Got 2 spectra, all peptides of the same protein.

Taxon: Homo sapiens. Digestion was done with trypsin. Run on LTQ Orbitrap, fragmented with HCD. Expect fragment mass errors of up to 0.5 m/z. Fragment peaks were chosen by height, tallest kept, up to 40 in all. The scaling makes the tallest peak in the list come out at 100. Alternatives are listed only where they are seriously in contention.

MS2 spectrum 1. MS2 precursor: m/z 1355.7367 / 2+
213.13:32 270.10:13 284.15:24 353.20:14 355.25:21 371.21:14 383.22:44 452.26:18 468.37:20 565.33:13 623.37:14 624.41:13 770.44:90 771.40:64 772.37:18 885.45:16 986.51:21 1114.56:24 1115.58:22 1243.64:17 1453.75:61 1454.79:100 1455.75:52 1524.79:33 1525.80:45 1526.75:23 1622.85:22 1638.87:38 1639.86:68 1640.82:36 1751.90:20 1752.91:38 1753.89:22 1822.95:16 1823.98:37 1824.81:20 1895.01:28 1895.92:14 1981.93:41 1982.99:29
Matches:
- LVLGLSFSAALNAPIEKTDFGIFRM | near certain, 99%
Fragment matches: 623.37 y5; 770.44 y6; 885.45 y7; 986.51 y8; 1114.56 y9; 1243.64 y10; 1453.75 y12; 1524.79 y13; 1638.87 y14; 1751.90 y15; 1822.95 y16; 213.13 b2; 383.22 b4; 565.33 b6-H2O; 355.25 a4; 468.37 a5

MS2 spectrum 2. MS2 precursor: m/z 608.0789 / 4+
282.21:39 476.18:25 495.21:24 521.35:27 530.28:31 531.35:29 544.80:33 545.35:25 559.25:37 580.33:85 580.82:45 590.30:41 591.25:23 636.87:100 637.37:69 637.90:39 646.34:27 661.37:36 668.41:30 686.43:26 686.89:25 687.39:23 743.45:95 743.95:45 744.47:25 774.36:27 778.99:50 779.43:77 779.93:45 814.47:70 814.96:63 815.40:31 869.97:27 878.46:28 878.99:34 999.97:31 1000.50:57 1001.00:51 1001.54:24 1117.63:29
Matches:
- ISVMGGEQAANVLATITKDQRAR | near certain, 99%
Fragment matches: 530.28 y4; 544.80 y9²⁺; 636.87 y11²⁺; 686.43 y12²⁺; 743.45 y13²⁺; 779.43 y14²⁺; 814.47 y15²⁺; 878.99 y16²⁺; 1000.50 y19²⁺; 545.35 b6; 282.21 b3-H2O; 646.34 a7; 774.36 a8; 869.97 y16-NH3²⁺ or y16-H2O²⁺

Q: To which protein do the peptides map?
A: Methylcrotonoyl-CoA carboxylase beta chain, mitochondrial (MCCC2, Q9HCC0).

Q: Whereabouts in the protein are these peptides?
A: ISVMGGEQAANVLATITKDQRAR (470-492), LVLGLSFSAALNAPIEKTDFGIFRM (539-563).

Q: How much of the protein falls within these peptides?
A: Coverage by residue: 48 of 563 (9%).